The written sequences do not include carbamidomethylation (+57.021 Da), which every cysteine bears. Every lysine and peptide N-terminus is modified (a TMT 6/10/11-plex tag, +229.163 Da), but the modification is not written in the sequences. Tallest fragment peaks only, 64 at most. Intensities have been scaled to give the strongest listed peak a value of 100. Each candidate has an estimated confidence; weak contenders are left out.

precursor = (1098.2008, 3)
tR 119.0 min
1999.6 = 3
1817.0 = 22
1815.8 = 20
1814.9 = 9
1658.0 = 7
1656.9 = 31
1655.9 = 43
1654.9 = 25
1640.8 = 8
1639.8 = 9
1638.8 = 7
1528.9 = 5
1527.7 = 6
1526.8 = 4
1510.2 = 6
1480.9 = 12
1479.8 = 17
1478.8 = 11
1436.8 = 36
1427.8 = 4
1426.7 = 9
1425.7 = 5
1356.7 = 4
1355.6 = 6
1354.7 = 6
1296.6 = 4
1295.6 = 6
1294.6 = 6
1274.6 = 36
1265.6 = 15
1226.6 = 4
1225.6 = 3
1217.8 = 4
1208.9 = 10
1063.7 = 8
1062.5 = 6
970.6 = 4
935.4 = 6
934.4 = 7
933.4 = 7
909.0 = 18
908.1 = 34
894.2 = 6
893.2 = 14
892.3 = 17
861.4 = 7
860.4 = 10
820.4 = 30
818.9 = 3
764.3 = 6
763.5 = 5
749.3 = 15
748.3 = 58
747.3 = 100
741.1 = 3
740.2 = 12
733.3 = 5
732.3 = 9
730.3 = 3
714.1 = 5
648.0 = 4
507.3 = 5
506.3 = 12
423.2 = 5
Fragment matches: y3 +FTR = 423.2 | y6 +PNL = 747.3 | y7 +I = 860.4 | y11 = 1294.6 | y11^2+ = 648.0 | y13 +PS = 1478.8 | y13^2+ = 740.2 | y14 +C = 1638.8 | y22^2+ = 1265.6 | b2 +YI = 506.3 | b4 +PC = 763.5 | b5 +G = 820.4 | b6 +I = 933.4 | b7 +E = 1062.5 | b8 +Y = 1225.6 | b9 +E = 1354.7 | b10 +A = 1425.7 | b11 +T = 1526.8 | b12 +Q = 1654.9 | b13 +C = 1814.9 | b13^2+ = 908.1 | b23-H2O^2+ = 1426.7 | b2 isotope = 507.3 | y6 isotope = 748.3 | y7 isotope = 861.4 | y11 isotope = 1295.6 | b9 isotope = 1355.6
Assignment: YIPCGIEYEATQCPSPSSYIPNLFTR (very high, 99%)
Formula: C145[13C]4H223N34[15N]O45S2; Theoretical neutral mass: 3291.5783 Da; Error: +0.7 ppm; Share of listed intensity explained: 49%; Cleavages seen: 15 of 25; Precursor neutral mass: 3291.581 Da; Residues whose order the peaks leave open: Y1-I2, P3-C4, P14-S15, P16-Y19, P21-L23, F24-R26

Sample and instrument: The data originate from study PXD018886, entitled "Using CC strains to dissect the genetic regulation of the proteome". The sample under study is from Mus musculus. Liver proteomes from male and female mice of 58 Collaborative Cross inbred strains were profiled to study genetic and sex regulation of protein abundance and map protein QTLs. Samples were multiplexed in twelve TMT11plex sets with a pooled reference channel, each fractionated before LC-MS/MS. Sample details: material: liver; strain: Collaborative Cross inbred strains (mixed); mixed: 10 Collaborative Cross mice of both sexes plus pooled reference channel. The digesting enzyme was trypsin. Instrument: Orbitrap Fusion Lumos; fragmentation: CID. Low-resolution MS/MS; allow 0.5 m/z on fragment masses.